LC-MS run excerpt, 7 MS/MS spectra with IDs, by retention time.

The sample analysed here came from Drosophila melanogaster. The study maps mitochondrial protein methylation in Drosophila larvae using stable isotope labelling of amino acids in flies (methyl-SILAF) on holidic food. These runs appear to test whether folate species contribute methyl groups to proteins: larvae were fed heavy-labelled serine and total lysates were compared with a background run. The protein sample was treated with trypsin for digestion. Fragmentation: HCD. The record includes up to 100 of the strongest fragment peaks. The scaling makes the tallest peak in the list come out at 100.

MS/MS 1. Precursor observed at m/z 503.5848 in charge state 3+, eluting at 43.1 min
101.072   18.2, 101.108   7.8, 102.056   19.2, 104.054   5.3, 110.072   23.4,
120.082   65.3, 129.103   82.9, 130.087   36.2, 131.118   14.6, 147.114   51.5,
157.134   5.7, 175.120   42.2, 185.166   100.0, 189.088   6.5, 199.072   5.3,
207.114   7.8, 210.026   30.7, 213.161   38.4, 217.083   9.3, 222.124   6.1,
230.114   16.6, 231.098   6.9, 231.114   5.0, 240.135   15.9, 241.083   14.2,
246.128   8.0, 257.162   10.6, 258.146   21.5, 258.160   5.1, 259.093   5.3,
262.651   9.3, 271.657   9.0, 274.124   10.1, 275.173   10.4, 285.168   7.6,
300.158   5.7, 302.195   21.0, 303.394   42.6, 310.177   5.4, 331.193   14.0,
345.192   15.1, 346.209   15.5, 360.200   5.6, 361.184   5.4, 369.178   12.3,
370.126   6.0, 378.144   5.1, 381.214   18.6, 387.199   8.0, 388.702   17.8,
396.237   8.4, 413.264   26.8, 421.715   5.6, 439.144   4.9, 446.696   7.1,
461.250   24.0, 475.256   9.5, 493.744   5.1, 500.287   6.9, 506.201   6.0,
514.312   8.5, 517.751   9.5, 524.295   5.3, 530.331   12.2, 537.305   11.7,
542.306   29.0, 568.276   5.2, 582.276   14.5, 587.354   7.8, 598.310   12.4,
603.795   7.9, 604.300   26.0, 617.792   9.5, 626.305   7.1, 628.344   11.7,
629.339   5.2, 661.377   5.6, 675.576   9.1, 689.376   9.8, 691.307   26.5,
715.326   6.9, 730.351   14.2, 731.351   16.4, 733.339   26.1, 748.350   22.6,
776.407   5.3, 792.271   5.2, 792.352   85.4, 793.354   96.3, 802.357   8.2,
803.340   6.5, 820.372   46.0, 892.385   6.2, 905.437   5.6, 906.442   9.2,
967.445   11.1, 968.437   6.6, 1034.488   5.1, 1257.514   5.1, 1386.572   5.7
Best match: RAGKEFSEEEAQK
Reliability: confident
Mass error: +3.9 ppm | Bond coverage: 10 of 12 | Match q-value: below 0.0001 | From protein: Probable methylcrotonoyl-CoA carboxylase beta chain, mitochondrial (Mccc2, Q9V9A7) | Position in protein: 507-519 | Organism: Drosophila melanogaster
Fragment assignments: 129.10 is y1-H2O | 120.08 is imm. F | 147.11 is y1 | 820.37 is y7 | 130.09 is y1-NH3 | 542.31 is b5 | 413.26 is b4 | 733.34 is y6 | 604.30 is y5 | 258.15 is y2-NH3 | 102.06 is imm. E | 101.07 is imm. Q | 346.21 is y3 | 345.19 is b6++ | 582.28 is b10++ | 967.45 is y8 | 257.16 is y2-H2O | 275.17 is y2 | 689.38 is b6 | 517.75 is b9++ | 475.26 is y4 | 617.79 is b11++ | 262.65 is b5-H2O++ | 271.66 is b5++ | 514.31 is a5 | 396.24 is b4-NH3 | 802.36 is y7-H2O | 101.11 is imm. K | 285.17 is b3 | 715.33 is y6-H2O | 803.34 is y7-NH3 | 661.38 is a6 | 776.41 is b7 | 524.30 is b5-H2O | 1034.49 is b9

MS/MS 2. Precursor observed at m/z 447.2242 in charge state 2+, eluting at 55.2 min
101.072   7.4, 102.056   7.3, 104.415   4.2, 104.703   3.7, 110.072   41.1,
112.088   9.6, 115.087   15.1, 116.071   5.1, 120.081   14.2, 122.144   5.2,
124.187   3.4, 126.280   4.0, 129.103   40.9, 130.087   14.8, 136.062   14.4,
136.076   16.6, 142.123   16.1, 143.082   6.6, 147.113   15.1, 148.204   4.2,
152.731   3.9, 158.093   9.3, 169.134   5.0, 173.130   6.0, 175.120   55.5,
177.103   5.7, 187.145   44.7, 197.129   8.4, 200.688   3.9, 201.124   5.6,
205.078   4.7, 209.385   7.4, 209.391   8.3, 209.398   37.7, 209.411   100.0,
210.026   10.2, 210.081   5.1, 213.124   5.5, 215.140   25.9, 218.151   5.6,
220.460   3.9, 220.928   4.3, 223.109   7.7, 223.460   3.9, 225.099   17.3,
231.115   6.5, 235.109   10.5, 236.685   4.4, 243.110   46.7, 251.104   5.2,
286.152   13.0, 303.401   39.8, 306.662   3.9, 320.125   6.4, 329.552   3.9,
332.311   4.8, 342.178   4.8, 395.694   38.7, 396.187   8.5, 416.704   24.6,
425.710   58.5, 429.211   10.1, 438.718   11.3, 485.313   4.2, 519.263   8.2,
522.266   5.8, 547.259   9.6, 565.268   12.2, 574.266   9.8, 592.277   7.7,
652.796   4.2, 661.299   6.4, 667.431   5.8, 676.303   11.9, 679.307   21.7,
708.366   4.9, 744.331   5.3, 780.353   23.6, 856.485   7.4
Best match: ITSYSVHS
Reliability: confident
Mass error: +5.4 ppm | Bond coverage: 6 of 7 | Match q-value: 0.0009 | From protein: GH19142p (Dmel\CG17549, Q9VIX6) | Position in protein: 280-287 | Organism: Drosophila melanogaster
Fragment assignments: 243.11 is y2 | 187.15 is a2 | 110.07 is imm. H | 215.14 is b2 | 780.35 is y7 | 679.31 is y6 | 225.10 is y2-H2O | 136.08 is imm. Y | 429.21 is y4 | 574.27 is y5-H2O | 197.13 is b2-H2O | 592.28 is y5 | 661.30 is y6-H2O | 342.18 is y3

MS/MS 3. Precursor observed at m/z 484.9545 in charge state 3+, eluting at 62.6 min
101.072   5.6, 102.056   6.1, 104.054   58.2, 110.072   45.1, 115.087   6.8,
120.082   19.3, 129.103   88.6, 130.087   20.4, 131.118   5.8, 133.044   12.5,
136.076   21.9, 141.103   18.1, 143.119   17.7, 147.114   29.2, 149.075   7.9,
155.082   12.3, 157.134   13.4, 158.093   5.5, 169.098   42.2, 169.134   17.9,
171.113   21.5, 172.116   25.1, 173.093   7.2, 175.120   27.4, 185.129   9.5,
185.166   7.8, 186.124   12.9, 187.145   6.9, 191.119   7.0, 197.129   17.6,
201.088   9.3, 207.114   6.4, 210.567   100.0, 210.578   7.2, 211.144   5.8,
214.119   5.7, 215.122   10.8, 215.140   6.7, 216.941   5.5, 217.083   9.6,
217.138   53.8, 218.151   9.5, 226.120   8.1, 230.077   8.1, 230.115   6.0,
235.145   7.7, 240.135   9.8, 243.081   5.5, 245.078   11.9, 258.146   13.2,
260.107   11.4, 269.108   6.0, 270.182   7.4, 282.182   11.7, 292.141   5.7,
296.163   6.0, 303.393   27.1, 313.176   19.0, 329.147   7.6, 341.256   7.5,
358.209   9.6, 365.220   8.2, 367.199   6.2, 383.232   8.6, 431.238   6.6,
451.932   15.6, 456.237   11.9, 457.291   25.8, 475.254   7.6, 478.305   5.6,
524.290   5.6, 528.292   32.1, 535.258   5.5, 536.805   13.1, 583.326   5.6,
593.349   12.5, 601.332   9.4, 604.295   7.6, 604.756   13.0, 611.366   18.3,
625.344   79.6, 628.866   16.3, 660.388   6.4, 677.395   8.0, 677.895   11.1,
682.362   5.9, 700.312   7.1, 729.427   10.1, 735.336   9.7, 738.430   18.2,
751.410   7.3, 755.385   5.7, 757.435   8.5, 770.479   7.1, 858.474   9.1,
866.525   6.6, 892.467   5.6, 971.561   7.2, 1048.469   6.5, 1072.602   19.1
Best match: VPAITIEKDKPNK
Reliability: confident
Mass error: +4.7 ppm | Bond coverage: 10 of 12 | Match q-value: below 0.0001 | From protein: Farmer, isoform H (frm, B7Z0B9) | Position in protein: 758-770 | Organism: Drosophila melanogaster
Fragment assignments: 129.10 is y1-H2O | 528.29 is y9-NH3++ | 147.11 is y1 | 130.09 is y1-NH3 | 1072.60 is y9 | 169.13 is a2 | 197.13 is b2 | 628.87 is y11++ | 451.93 is y12+++ | 536.81 is y9++ | 593.35 is y10++ | 677.90 is y12++ iso1 | 729.43 is y6 | 358.21 is y3 | 601.33 is y5 | 858.47 is y7 | 365.22 is y6++ | 677.40 is y12++ | 235.15 is y4-NH3++ | 971.56 is y8 | 102.06 is imm. E | 583.33 is y5-H2O

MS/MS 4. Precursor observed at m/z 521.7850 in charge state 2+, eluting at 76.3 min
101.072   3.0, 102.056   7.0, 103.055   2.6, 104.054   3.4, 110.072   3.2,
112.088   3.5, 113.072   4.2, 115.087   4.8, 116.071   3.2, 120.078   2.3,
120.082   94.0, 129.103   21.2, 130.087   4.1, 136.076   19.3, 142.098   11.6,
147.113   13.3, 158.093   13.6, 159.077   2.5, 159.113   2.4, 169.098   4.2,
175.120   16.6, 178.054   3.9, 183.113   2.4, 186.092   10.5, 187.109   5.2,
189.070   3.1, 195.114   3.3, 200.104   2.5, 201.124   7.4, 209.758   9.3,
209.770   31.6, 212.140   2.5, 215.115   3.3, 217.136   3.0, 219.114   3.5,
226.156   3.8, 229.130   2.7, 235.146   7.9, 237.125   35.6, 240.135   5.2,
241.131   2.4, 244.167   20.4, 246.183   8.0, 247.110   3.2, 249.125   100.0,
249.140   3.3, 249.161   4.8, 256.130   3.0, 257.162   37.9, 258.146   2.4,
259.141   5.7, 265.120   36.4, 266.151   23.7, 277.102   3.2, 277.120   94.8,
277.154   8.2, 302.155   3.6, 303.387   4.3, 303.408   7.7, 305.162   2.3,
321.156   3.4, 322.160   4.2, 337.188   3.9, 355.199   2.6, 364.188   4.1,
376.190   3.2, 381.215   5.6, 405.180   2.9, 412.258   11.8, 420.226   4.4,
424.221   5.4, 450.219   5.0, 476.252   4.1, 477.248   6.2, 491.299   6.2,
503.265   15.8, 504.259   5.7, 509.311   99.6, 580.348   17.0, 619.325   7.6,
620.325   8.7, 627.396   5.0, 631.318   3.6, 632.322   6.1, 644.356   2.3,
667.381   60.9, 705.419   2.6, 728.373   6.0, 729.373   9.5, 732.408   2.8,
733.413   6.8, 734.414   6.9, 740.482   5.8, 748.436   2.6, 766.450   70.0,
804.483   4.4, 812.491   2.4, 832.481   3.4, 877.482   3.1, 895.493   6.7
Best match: FEVSAPPAPK
Reliability: confident
Mass error: +5.7 ppm | Bond coverage: 8 of 9 | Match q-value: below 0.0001 | From protein: Uncharacterized protein (Dmel\CG32241, Q8IRB3) | Organism: Drosophila melanogaster
Fragment assignments: 249.13 is a2 | 509.31 is y5 | 277.12 is b2 | 120.08 is imm. F | 766.45 is y8 | 667.38 is y7 | 266.15 is internal-APP | 129.10 is y1-H2O | 244.17 is y2 | 580.35 is y6 | 147.11 is y1 | 412.26 is y4 | 102.06 is imm. E | 895.49 is y9 | 240.14 is internal-VSA-H2O | 187.11 is internal-VS | 169.10 is internal-AP | 130.09 is y1-NH3 | 337.19 is internal-APPA | 226.16 is y2-H2O | 631.32 is b6 | 195.11 is internal-PP | 376.19 is b3 | 877.48 is y9-H2O | 256.13 is internal-SAP | 748.44 is y8-H2O | 355.20 is internal-VSAP | 159.08 is internal-SA | 258.15 is internal-VSA | 159.11 is internal-VS-CO

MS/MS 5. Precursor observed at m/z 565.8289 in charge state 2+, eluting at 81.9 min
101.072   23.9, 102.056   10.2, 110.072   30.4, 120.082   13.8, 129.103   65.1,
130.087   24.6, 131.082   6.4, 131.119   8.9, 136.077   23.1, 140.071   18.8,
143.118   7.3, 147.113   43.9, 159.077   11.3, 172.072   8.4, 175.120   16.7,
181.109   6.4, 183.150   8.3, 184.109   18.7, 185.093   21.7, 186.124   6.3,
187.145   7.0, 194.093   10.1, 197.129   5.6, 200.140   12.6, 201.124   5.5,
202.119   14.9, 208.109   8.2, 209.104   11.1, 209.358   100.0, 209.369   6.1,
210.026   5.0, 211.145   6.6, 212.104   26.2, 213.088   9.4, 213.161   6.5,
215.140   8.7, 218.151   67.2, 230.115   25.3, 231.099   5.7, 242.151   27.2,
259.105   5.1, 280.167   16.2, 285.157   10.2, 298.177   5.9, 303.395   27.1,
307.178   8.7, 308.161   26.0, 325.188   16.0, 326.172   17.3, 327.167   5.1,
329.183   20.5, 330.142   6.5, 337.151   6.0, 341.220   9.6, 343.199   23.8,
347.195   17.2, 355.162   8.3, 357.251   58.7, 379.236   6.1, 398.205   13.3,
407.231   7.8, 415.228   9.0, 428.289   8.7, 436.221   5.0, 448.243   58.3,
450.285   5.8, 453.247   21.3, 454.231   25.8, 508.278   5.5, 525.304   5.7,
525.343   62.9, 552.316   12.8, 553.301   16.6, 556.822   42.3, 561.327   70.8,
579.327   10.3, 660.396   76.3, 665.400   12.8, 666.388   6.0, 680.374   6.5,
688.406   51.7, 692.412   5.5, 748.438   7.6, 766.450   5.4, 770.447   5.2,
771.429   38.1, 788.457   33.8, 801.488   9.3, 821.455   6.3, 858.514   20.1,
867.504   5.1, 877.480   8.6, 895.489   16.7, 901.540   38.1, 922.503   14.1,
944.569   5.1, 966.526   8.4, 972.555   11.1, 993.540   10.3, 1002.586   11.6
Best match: QTLQVLTEAK
Reliability: confident
Mass error: +7.9 ppm | Bond coverage: 9 of 9 | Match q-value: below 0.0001 | From protein: Lipoyl synthase, mitochondrial (Las, Q7JQW6) | Position in protein: 254-263 | Organism: Drosophila melanogaster
Fragment assignments: 660.40 is y6 | 561.33 is y5 | 218.15 is y2 | 129.10 is y1-H2O | 448.24 is y4 | 147.11 is y1 | 556.82 is precursor-H2O++ | 771.43 is y7-NH3 | 901.54 is y8 | 788.46 is y7 | 242.15 is internal-LQ | 212.10 is b2-H2O | 454.23 is b4-NH3 | 230.12 is b2 | 130.09 is y1-NH3 | 101.07 is a1 | 343.20 is b3 | 453.25 is b4-H2O | 329.18 is y3-H2O | 326.17 is b3-NH3 | 347.20 is y3 | 895.49 is b8-H2O | 553.30 is b5-NH3 | 325.19 is b3-H2O | 202.12 is a2 | 665.40 is b6-H2O | 552.32 is b5-H2O | 200.14 is y2-H2O | 1002.59 is y9 | 102.06 is imm. E | 341.22 is internal-LQV | 213.09 is b2-NH3 | 215.14 is internal-TL | 966.53 is b9-H2O | 187.15 is internal-TL-CO | 213.16 is internal-VL | 666.39 is b6-NH3 | 231.10 is internal-TE | 197.13 is internal-TL-H2O | 201.12 is y2-NH3 | 766.45 is b7-H2O | 770.45 is y7-H2O

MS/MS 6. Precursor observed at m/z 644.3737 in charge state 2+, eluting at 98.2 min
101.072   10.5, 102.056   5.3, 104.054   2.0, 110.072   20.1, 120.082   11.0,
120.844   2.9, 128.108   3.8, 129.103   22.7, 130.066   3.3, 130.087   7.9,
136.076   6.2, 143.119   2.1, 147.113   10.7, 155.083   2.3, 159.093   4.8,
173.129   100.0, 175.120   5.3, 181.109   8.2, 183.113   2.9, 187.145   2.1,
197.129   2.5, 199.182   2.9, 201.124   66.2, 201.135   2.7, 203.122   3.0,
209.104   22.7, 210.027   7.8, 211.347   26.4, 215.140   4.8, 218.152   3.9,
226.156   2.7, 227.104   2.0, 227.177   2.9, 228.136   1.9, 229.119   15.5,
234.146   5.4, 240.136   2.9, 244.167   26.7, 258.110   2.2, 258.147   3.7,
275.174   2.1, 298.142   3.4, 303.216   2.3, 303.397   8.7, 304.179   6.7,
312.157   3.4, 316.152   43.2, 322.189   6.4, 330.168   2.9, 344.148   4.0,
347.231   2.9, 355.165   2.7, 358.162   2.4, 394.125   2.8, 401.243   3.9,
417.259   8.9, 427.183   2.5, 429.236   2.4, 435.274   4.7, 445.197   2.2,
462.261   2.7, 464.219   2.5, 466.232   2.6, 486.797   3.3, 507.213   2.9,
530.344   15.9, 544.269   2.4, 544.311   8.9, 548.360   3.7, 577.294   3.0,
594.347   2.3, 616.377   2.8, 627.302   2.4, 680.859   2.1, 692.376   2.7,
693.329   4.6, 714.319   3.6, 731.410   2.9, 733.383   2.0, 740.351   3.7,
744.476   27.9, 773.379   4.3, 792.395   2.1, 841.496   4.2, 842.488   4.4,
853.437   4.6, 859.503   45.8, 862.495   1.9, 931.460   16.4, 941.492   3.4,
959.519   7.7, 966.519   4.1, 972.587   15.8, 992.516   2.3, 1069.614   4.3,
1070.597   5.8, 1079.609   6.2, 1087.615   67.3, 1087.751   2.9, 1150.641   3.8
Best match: TVDIDTLINRK
Reliability: probable
Mass error: +10.4 ppm | Bond coverage: 8 of 10 | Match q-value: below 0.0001 | From protein: Mitochondrial ribosomal protein S11 (mRpS11, Q9VEN6) | Position in protein: 57-67 | Organism: Drosophila melanogaster
Fragment assignments: 173.13 is a2 | 1087.62 is y9 | 201.12 is b2 | 859.50 is y7 | 316.15 is b3 | 744.48 is y6 | 129.10 is y1-H2O | 530.34 is y4 | 972.59 is y8 | 229.12 is internal-DI | 147.11 is y1 | 544.31 is y9++ | 417.26 is y3 | 130.09 is y1-NH3 | 1070.60 is y9-NH3 | 215.14 is internal-TL | 1069.61 is y9-H2O | 841.50 is y7-H2O | 344.15 is internal-DID | 401.24 is a4 | 312.16 is internal-IDT-H2O | 298.14 is b3-H2O | 486.80 is y8++ | 199.18 is internal-LI-CO | 183.11 is b2-H2O | 227.18 is internal-LI | 330.17 is internal-IDT | 197.13 is internal-TL-H2O | 627.30 is b6-H2O | 429.24 is b4 | 544.27 is b5 | 303.22 is y2 | 445.20 is internal-DIDT | 187.15 is internal-TL-CO | 228.14 is internal-IN

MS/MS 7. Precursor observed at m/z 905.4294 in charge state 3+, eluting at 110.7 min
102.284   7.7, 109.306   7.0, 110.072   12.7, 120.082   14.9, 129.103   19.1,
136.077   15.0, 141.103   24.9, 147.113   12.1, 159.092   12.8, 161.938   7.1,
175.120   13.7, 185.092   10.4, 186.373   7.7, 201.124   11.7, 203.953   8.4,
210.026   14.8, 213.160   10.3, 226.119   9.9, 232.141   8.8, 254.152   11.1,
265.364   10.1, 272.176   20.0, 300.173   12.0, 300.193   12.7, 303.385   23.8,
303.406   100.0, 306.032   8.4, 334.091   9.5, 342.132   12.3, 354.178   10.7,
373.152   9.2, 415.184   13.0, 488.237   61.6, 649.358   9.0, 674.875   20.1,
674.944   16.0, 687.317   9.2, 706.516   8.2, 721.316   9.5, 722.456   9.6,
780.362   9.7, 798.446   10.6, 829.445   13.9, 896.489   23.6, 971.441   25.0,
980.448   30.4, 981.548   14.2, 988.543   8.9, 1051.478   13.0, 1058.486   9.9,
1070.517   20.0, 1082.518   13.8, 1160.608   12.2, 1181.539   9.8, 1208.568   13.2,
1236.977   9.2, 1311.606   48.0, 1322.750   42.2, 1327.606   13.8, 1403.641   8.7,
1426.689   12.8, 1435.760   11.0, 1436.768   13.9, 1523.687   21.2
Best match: LWGELAAAAGHNPDPYAAEYQQEGR
Reliability: probable
Mass error: +5.3 ppm | Bond coverage: 9 of 24 | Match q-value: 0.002 | From protein: Cuticular protein 67B (Cpr67B, Q9VSY0) | Position in protein: 174-198 | Organism: Drosophila melanogaster
Fragment assignments: 1311.61 is y11 | 980.45 is y8 | 1523.69 is y13 | 272.18 is a2 | 136.08 is imm. Y | 175.12 is y1 | 1051.48 is y9 | 159.09 is imm. W | 110.07 is imm. H | 300.17 is b2 | 1058.49 is y20++ | 780.36 is y6 | 373.15 is internal-WGE | 232.14 is y2
Likely co-fragmented peptide: LASIVEQVAEC(cam)HLEGR, charge 2, m/z 905.96; its peaks: 971.44 is y8 | 1070.52 is y9 | 1327.61 is y11 | 1426.69 is y12